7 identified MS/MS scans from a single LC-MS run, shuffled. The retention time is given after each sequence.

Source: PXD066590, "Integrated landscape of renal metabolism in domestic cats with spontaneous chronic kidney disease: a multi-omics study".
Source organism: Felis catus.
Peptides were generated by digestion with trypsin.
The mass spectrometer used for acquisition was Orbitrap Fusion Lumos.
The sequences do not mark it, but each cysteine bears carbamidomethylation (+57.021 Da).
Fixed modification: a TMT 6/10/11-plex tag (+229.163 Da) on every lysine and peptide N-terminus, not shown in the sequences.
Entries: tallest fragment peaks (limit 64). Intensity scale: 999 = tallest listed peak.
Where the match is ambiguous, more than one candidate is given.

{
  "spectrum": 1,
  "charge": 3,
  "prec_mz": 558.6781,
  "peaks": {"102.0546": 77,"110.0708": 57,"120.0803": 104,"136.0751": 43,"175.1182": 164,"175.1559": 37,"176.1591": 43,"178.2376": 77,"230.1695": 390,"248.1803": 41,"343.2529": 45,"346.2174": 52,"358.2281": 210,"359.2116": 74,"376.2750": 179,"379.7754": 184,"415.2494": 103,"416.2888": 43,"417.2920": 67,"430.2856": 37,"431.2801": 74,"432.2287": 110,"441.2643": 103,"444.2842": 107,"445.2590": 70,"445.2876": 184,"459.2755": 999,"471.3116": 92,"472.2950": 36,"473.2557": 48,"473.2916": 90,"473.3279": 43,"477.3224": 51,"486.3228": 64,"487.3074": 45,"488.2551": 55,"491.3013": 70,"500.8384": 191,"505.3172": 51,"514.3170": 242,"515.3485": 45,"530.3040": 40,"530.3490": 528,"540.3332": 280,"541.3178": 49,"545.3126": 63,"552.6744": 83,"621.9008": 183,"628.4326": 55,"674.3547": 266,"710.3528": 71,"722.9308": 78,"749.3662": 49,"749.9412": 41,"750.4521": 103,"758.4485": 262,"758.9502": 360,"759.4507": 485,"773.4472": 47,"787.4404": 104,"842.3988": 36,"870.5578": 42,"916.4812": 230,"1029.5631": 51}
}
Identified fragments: y1 +R = 175.1182 | y4^2 +LLK = 379.7754 | y6^2 +IE = 500.8384 | y8^2 +LE = 621.9008 | b2 +SD = 432.2287 | b3 +L = 545.3126 | b4 +E = 674.3547 | b5 +I = 787.4404 | b6 +E = 916.4812 | b7 +L = 1029.5631 | b9^2 +LK = 750.4521 | y2-17 = 515.3485 | y3-17 = 628.4326 | y5-17 = 870.5578 | precursor-18^3 = 552.6744 | immonium E = 102.0546 | cleaved tag = 230.1695
Proposed peptide: SDLEIELLKR
Reliability: 0.99
tR = 112.3 min

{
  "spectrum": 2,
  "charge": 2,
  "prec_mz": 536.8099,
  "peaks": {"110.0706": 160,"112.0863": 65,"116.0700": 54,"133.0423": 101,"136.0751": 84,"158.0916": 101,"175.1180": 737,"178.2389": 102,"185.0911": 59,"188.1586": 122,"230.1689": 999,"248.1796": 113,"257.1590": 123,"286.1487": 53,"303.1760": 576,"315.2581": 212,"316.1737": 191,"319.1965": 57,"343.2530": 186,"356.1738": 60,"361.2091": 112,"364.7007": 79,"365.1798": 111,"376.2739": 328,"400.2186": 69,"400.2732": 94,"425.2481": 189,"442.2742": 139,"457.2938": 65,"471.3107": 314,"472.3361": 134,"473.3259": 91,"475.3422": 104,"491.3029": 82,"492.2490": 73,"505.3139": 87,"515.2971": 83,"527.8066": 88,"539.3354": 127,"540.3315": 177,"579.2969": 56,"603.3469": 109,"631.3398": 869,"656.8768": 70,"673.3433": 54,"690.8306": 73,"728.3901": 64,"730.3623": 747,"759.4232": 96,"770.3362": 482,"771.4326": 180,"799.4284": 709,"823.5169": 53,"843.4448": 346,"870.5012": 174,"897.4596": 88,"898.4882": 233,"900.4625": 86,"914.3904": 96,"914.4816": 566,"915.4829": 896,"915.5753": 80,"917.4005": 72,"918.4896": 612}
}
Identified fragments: y1 +R = 175.1180 | y4 +PAV = 442.2742 | y6 +AC = 673.3433 | y7 +G = 730.3623 | b1 +I = 343.2530 | b2 +G = 400.2732 | b3 +A = 471.3107 | b4 +C = 631.3398 | b5 +P = 728.3901 | b6 +A = 799.4284 | b7 +V = 898.4882 | y1-17 = 158.0916 | y2-17 = 257.1590 | y4-17 = 425.2481 | a1 = 315.2581 | a4 = 603.3469 | a6 = 771.4326 | a7 = 870.5012 | precursor-18^2 = 527.8066 | immonium R-17 = 112.0863 | immonium C(cam) = 133.0423 | cleaved tag = 230.1689
Proposed peptide: IGACPAVR
Reliability: 0.99
tR = 32.2 min

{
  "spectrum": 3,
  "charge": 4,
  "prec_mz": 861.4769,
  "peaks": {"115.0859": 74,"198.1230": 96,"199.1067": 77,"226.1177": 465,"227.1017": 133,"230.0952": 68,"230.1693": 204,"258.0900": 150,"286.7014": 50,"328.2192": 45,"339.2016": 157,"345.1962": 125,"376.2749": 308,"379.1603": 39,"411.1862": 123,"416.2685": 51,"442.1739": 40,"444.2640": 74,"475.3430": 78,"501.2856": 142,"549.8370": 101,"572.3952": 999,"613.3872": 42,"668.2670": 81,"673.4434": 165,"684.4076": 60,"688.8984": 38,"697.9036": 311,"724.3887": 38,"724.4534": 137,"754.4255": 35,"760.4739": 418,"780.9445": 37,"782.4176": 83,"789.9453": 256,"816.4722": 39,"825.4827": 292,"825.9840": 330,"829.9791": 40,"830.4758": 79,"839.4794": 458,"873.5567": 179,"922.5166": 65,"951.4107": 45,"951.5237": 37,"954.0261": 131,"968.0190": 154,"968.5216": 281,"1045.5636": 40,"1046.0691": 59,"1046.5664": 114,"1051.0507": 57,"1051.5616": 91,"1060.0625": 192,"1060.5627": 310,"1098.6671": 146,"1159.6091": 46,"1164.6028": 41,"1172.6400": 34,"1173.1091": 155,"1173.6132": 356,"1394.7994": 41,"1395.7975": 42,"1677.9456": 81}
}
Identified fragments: y1 +K = 376.2749 | y2 +V = 475.3430 | y3 +P = 572.3952 | y3^2 = 286.7014 | y4 +T = 673.4434 | y5 +S = 760.4739 | y6 +I = 873.5567 | y8 +PQ = 1098.6671 | y8^2 = 549.8370 | b1 +D = 345.1962 | b2 +V = 444.2640 | b3 +G = 501.2856 | b6 +PPS = 782.4176 | b10 = 1394.7994 | b10^2 = 697.9036 | b12^2 +PS = 789.9453 | b13 +V = 1677.9456 | b13^2 = 839.4794 | b15^2 +PC = 968.0190 | b17^2 +PS = 1060.0625 | b19^2 +PE = 1173.1091 | y4-18^2 = 328.2192 | b10-18^2 = 688.8984 | b12-18^2 = 780.9445 | b13-18^2 = 830.4758 | b17-18^2 = 1051.0507 | b19-17^2 = 1164.6028 | a2 = 416.2685 | a6 = 754.4255 | int. PQ-28 = 198.1230 | int. TP = 199.1067 | int. PQ = 226.1177 | int. PE = 227.1017 | int. PC-28 = 230.0952 | int. PC = 258.0900 | int. PQI = 339.2016 | int. PSPE = 411.1862 | int. PCPS = 442.1739 | int. PASK = 613.3872 | int. PCPSPE = 668.2670 | cleaved tag = 230.1693 | b15^2+i = 968.5216 | b17-18^2+i = 1051.5616 | b17^2+i = 1060.5627 | b19^2+i = 1173.6132 | b10+i = 1395.7975
Proposed peptide: DVGPPSPASKPSVPCPSPEPQISTPVK
Reliability: 0.99
tR = 110.5 min

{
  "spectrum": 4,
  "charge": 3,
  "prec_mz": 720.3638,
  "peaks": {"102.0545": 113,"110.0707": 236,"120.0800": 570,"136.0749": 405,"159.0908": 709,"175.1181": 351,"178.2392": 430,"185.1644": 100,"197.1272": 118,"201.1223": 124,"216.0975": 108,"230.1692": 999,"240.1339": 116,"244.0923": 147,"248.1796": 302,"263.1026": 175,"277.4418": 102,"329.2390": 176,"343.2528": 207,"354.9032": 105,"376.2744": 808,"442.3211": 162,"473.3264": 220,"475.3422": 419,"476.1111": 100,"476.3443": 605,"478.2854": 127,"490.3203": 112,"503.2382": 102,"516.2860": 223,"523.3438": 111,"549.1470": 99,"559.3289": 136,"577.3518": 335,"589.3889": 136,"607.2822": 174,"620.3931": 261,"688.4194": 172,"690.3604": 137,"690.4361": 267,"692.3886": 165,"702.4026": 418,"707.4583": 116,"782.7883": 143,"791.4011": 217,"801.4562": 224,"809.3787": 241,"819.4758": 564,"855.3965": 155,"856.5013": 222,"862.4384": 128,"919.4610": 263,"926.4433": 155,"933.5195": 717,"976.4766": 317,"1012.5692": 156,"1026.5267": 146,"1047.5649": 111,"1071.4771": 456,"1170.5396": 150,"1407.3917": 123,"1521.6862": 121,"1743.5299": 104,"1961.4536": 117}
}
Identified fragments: y1 +R = 175.1181 | y5 = 607.2822 | y7 +TF = 855.3965 | y8 +A = 926.4433 | b1 +L = 343.2528 | b2 +F = 490.3203 | b3 +S = 577.3518 | b4 +I = 690.4361 | b5 +E = 819.4758 | b6 +N = 933.5195 | y7-64 = 791.4011 | y8-64 = 862.4384 | y9-64 = 919.4610 | y10-64 = 976.4766 | immonium E = 102.0545 | immonium F = 120.0800 | immonium W = 159.0908 | cleaved tag = 230.1692
Proposed peptide: LFSIENWGGATFDVAM[+15.9949]R
Reliability: 0.99
tR = 154.7 min

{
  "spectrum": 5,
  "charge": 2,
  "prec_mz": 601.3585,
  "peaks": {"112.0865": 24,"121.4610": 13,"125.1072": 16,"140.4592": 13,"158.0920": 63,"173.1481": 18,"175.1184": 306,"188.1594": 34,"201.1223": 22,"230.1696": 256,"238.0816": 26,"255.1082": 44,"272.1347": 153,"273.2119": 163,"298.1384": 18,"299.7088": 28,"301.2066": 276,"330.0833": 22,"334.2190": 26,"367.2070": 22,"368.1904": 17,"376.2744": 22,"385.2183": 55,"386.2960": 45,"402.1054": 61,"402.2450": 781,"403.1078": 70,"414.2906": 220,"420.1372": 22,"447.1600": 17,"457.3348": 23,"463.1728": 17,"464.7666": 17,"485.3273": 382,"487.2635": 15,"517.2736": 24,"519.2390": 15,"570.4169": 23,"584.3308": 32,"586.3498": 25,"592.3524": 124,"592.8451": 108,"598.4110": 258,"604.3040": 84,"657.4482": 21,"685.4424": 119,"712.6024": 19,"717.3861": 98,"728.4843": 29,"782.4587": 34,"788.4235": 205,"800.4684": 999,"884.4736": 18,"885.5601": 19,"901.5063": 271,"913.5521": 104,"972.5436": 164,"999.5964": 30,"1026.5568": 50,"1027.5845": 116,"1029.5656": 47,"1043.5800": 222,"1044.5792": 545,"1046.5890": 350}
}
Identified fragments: y1 +R = 175.1184 | y3 +LN = 402.2450 | y4 +D = 517.2736 | y5 +S = 604.3040 | y6 +I = 717.3861 | y7 +A = 788.4235 | y8 +L = 901.5063 | b1 +A = 301.2066 | b2 +L = 414.2906 | b3 +A = 485.3273 | b4 +I = 598.4110 | b5 +S = 685.4424 | b6 +D = 800.4684 | b7 +L = 913.5521 | y1-17 = 158.0920 | y2-17 = 272.1347 | y3-17 = 385.2183 | y8-17 = 884.4736 | b6-18 = 782.4587 | a1 = 273.2119 | a2 = 386.2960 | a3 = 457.3348 | a4 = 570.4169 | a5 = 657.4482 | a7 = 885.5601 | precursor-18^2 = 592.3524 | precursor-17^2 = 592.8451 | int. IS = 201.1223 | immonium R-17 = 112.0865 | cleaved tag = 230.1696
Proposed peptide: ALAISDLNR
Reliability: 0.99
tR = 77.0 min

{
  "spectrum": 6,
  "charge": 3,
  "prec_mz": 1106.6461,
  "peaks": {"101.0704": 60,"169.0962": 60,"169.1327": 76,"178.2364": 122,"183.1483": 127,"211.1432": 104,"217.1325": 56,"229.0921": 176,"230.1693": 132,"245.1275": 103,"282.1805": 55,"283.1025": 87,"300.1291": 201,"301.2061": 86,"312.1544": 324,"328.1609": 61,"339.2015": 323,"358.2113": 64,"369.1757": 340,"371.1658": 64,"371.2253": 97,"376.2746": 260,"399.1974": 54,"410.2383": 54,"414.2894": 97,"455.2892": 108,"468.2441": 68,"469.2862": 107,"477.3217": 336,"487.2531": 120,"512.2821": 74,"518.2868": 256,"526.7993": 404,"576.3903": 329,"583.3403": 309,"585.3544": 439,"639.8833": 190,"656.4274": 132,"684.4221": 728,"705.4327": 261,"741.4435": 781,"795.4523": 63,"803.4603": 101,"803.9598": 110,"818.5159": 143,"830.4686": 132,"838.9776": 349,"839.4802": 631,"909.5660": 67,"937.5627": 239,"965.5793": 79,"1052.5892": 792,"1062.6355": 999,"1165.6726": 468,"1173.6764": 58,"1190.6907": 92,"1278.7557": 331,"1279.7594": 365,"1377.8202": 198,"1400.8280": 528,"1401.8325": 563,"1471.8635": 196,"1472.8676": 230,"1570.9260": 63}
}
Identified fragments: y1 +K = 376.2746 | y2 +T = 477.3217 | y3 +V = 576.3903 | y4 +E = 705.4327 | y5 +L = 818.5159 | y6 +F = 965.5793 | y7 +P = 1062.6355 | y8 +Q = 1190.6907 | y10 +PL = 1400.8280 | y11 +A = 1471.8635 | y12 +V = 1570.9260 | b1 +A = 301.2061 | b2 +L = 414.2894 | b4 +GN = 585.3544 | b5 +V = 684.4221 | b6 +G = 741.4435 | b8 +PV = 937.5627 | b9 +D = 1052.5892 | b10 +L = 1165.6726 | b11 +L = 1278.7557 | b12 +V = 1377.8202 | y8-17 = 1173.6764 | a5 = 656.4274 | a8 = 909.5660 | int. AP = 169.0962 | int. PL-28 = 183.1483 | int. PL = 211.1432 | int. PF-28 = 217.1325 | int. NN = 229.0921 | int. PF = 245.1275 | int. APL = 282.1805 | int. NNA = 300.1291 | int. PVD = 312.1544 | int. VNN = 328.1609 | int. PLQ = 339.2015 | int. PFL = 358.2113 | int. GPVD = 369.1757 | int. NNAA = 371.1658 | int. VNNA = 399.1974 | int. APLQ = 410.2383 | int. PFLE = 487.2531 | immonium Q = 101.0704 | cleaved tag = 230.1693 | b11+i = 1279.7594 | y10+i = 1401.8325 | y11+i = 1472.8676
Proposed peptide: ALGNVGPVDLLVNNAAVAPLQPFLEVTK
Reliability: 0.99
tR = 167.3 min

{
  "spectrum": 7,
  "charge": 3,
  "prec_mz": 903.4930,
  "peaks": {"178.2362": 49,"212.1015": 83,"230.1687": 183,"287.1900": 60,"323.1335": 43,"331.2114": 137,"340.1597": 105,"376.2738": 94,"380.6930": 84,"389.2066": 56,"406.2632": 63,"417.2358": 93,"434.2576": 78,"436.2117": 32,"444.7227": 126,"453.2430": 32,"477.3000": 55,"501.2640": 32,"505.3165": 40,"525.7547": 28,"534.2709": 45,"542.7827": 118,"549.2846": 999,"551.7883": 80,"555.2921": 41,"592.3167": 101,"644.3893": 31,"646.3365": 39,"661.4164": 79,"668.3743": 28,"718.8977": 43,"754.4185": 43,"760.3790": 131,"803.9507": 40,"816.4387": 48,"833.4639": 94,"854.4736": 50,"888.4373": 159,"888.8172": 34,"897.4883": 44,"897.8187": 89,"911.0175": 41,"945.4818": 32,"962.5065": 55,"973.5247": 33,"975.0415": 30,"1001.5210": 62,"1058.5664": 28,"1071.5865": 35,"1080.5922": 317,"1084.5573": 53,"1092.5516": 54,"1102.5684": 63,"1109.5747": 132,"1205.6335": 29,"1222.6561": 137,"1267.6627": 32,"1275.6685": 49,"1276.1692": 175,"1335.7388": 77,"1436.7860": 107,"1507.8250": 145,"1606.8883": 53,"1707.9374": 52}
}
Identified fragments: y1 +K = 376.2738 | y2 +E = 505.3165 | y3 +R = 661.4164 | y3^2 = 331.2114 | y5 +GD = 833.4639 | y5^2 = 417.2358 | y6 +E = 962.5065 | y7 +F = 1109.5747 | y7^2 = 555.2921 | y8 +L = 1222.6561 | y9 +L = 1335.7388 | y9^2 = 668.3743 | y10 +T = 1436.7860 | y10^2 = 718.8977 | y11 +A = 1507.8250 | y11^2 = 754.4185 | y12 +V = 1606.8883 | y12^2 = 803.9507 | y13 +T = 1707.9374 | y13^2 = 854.4736 | y14^2 +L = 911.0175 | y15^2 +Q = 975.0415 | y17^2 +PN = 1080.5922 | b1 +G = 287.1900 | b2 +F = 434.2576 | b3 +D = 549.2846 | b4 +P = 646.3365 | b5 +N = 760.3790 | b6 +Q = 888.4373 | b7 +L = 1001.5210 | b8 +T = 1102.5684 | y3-17 = 644.3893 | y5-17 = 816.4387 | y6-17 = 945.4818 | y7-17 = 1092.5516 | y8-17 = 1205.6335 | y17-18^2 = 1071.5865 | b8-18 = 1084.5573 | a2 = 406.2632 | a7 = 973.5247 | precursor-18^3 = 897.4883 | precursor-17^3 = 897.8187 | int. PN = 212.1015 | int. PNQ = 340.1597 | int. PNQL = 453.2430 | cleaved tag = 230.1687
Proposed peptide: GFDPNQLTVATLLFEGDREK
Reliability: 0.99
tR = 152.4 min